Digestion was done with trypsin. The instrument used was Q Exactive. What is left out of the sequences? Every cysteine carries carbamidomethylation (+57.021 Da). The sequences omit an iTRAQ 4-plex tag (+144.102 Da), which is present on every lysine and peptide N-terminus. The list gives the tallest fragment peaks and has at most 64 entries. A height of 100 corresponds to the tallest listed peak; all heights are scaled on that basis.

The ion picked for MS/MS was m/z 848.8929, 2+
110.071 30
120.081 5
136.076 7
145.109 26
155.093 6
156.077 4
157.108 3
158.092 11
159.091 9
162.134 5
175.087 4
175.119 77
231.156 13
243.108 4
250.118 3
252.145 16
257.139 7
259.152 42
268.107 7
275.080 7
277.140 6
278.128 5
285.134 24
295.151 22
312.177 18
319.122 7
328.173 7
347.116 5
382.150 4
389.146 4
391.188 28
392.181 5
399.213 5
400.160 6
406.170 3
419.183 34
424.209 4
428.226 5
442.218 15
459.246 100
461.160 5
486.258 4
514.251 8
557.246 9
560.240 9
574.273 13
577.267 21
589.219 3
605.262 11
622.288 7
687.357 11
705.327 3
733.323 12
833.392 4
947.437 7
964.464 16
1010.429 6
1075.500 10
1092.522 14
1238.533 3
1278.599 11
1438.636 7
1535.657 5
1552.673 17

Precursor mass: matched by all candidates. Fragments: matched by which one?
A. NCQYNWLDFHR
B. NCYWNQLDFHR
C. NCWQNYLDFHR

NCWQNYLDFHR, listed as C. Number of matched b and y ions: 11 for A, 11 for B and 15 for C.

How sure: 99%
Ion assignments: {"immonium H": 110.071, "immonium F": 120.081, "immonium Y": 136.076, "whole tag": 145.109, "y1-18": 157.108, "y1-17": 158.092, "immonium W": 159.091, "y1": 175.119, "a1": 231.156, "internal-QN": 243.108, "internal-FH-28": 257.139, "b1": 259.152, "internal-FH": 285.134, "y2-17": 295.151, "y2": 312.177, "internal-CW-28": 319.122, "internal-CW": 347.116, "a2": 391.188, "internal-YLD": 392.181, "internal-DFH": 400.160, "internal-QNY": 406.170, "b2": 419.183, "y3-17": 442.218, "y3": 459.246, "y4-17": 557.246, "y4": 574.273, "a3": 577.267, "internal-CWQN": 589.219, "b3": 605.262, "y5": 687.357, "a4": 705.327, "b4": 733.323, "y6-17": 833.392, "y7-17": 947.437, "y7": 964.464, "b6": 1010.429, "y8-17": 1075.500, "y8": 1092.522, "b8": 1238.533, "y9": 1278.599, "y10": 1438.636}